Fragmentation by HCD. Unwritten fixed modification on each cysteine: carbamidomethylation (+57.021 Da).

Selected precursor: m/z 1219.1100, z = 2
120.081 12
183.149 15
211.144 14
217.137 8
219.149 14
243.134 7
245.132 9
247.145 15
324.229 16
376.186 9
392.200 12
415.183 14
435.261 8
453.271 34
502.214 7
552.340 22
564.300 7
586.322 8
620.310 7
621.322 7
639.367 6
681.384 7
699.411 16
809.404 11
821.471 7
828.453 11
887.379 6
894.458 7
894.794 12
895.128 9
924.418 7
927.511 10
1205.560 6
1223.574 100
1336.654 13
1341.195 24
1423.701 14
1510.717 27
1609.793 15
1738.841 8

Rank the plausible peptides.
* FVEPILEVSSLPTTN[Deamidated]STTNSATK: 90%

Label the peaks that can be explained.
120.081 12 Imm-F
183.149 15 internal PI-CO
211.144 14 internal PI
217.137 8 ?
219.149 14 a2
243.134 7 internal LE
245.132 9 ?
247.145 15 b2
324.229 16 internal PIL
376.186 9 b3
392.200 12 ?
415.183 14 internal PTTN[Deamidated]
435.261 8 ?
453.271 34 internal EPIL
502.214 7 internal PTTN[Deamidated]S
552.340 22 internal PILEV
564.300 7 ?
586.322 8 b5
620.310 7 ?
621.322 7 y6
639.367 6 internal PILEVS
681.384 7 b6-H2O
699.411 16 b6
809.404 11 y8
821.471 7 ?
828.453 11 b7
887.379 6 ?
894.458 7 ?
894.794 12 ?
895.128 9 ?
924.418 7 y9
927.511 10 b8
1205.560 6 y12-H2O
1223.574 100 y12
1336.654 13 y13
1341.195 24 ?
1423.701 14 y14
1510.717 27 y15
1609.793 15 y16
1738.841 8 y17

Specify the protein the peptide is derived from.
Plasma protease C1 inhibitor (SERPING1, P05155), residues 55 to 77.